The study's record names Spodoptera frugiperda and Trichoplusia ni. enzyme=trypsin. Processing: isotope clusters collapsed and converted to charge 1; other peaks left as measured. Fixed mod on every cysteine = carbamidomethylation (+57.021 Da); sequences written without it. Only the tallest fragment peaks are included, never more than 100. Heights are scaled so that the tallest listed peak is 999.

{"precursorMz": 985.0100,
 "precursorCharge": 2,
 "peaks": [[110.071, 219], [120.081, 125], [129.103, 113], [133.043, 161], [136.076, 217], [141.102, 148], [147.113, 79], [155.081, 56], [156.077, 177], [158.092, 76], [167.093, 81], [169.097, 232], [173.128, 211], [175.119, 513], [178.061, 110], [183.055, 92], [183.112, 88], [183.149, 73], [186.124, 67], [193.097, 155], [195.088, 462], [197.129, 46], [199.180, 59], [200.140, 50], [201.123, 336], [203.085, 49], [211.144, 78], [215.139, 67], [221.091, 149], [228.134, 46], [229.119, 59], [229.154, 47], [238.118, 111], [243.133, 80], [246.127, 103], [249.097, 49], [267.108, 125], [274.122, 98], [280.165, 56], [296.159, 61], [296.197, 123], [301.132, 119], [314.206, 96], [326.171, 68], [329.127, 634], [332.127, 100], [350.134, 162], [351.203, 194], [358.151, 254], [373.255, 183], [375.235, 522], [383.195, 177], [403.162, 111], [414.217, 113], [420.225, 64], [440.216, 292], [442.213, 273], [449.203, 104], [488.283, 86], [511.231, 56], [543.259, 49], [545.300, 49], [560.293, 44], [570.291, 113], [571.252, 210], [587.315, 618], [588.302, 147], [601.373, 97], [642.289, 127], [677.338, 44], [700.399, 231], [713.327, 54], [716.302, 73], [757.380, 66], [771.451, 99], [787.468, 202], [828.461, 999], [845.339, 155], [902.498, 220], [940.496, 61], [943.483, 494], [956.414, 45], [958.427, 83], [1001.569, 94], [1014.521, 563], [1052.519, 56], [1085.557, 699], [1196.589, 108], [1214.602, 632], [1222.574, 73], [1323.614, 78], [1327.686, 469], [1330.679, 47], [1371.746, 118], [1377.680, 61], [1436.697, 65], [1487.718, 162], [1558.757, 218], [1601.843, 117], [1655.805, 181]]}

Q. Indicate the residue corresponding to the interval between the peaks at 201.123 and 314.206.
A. The distance between the peaks is 113.083, which fits the residue mass of leucine or isoleucine (L/I), 113.084.

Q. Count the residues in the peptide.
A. Residue count: 19.

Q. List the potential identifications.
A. LSLPACLEAADGALPDSIR, 0.99

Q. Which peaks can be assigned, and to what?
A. 175.119 = y1; 375.235 = y3; 587.315 = y5; 700.399 = y6; 828.461 = y8; 943.483 = y9; 1014.521 = y10; 1085.557 = y11; 1214.602 = y12; 1327.686 = y13; 1487.718 = y14; 1558.757 = y15; 1655.805 = y16; 201.123 = b2; 314.206 = b3; 158.092 = y1-NH3; 570.291 = y5-NH3; 1196.589 = y12-H2O; 183.112 = b2-H2O; 296.197 = b3-H2O; 173.128 = a2; 141.102 = PA-CO internal; 169.097 = PA internal; 183.149 = LP-CO internal; 211.144 = LP internal; 215.139 = LE-CO internal; 243.133 = LE internal; 246.127 = CL-CO internal; 274.122 = CL internal; 326.171 = LPD internal; 329.127 = PAC internal; 403.162 = CLE internal; 442.213 = LPAC internal; 571.252 = PACLE internal; 642.289 = PACLEA internal; 133.043 = imm C(cam)

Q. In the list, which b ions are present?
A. b2 and b3.

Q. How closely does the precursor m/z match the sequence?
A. The theoretical m/z is 985.0066, which gives an error of +3.5 ppm.

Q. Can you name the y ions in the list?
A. y1, y3, y5, y6, y8, y9, y10, y11, y12, y13, y14, y15 and y16.